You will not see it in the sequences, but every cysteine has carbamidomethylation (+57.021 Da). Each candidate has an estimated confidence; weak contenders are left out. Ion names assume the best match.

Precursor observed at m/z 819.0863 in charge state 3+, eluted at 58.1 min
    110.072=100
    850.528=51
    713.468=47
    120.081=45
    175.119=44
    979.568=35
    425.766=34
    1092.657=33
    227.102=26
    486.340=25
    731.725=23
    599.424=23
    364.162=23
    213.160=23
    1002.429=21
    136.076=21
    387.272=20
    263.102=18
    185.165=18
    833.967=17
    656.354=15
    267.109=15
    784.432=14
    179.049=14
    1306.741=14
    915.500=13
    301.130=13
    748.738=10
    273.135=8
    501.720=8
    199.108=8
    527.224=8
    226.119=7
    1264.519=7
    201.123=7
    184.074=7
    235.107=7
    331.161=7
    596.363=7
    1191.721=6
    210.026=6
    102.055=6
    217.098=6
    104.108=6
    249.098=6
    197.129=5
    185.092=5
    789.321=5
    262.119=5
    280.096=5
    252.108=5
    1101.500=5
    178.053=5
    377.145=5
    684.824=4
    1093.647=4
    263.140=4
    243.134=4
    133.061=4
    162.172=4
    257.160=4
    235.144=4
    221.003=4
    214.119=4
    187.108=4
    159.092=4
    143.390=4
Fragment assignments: {"E immonium": 102.055, "H immonium": 110.072, "F immonium": 120.081, "Y immonium": 136.076, "y1": 175.119, "int. VL-28": 185.165, "int. PE-28": 199.108, "int. VL": 213.160, "int. VN": 214.119, "int. PE": 227.102, "a2": 235.107, "int. YV-28": 235.144, "int. LE": 243.134, "int. EH-18": 249.098, "int. HN": 252.108, "y2-17": 257.160, "int. NF": 262.119, "b2": 263.102, "int. YV": 263.140, "int. EH": 267.109, "int. HY-28": 273.135, "int. HY": 301.130, "int. PEH": 364.162, "int. NFD": 377.145, "y3": 387.272, "y7^2": 425.766, "y4": 486.340, "b8^2": 501.720, "int. PEHY": 527.224, "y10^2": 596.363, "y5": 599.424, "y6": 713.468, "y18^3": 731.725, "y13^2": 784.432, "b6": 789.321, "y14^2": 833.967, "y7": 850.528, "y15^2": 915.500, "y8": 979.568, "b8": 1002.429, "y9": 1092.657, "y10": 1191.721, "b10": 1264.519, "y11": 1306.741}
Proposed peptide: FDPEHYVNFDVLEHNLVLVR
Match confidence: 99%
Modifications: none; Elemental formula: C114H167N29O32; Calculated mass: 2454.2332 Da; Precursor mass error: +1.6 ppm; Bond coverage: 15 of 19; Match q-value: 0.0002

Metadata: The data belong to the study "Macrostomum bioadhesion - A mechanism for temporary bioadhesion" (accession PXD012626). The sample material stems from Macrostomum lignano. The sample: strain: DV1; material: tail tissue; extract: deglycosylated. Protease used: trypsin. The peptide ions were fragmented by HCD; the mass spectrometer was Q Exactive.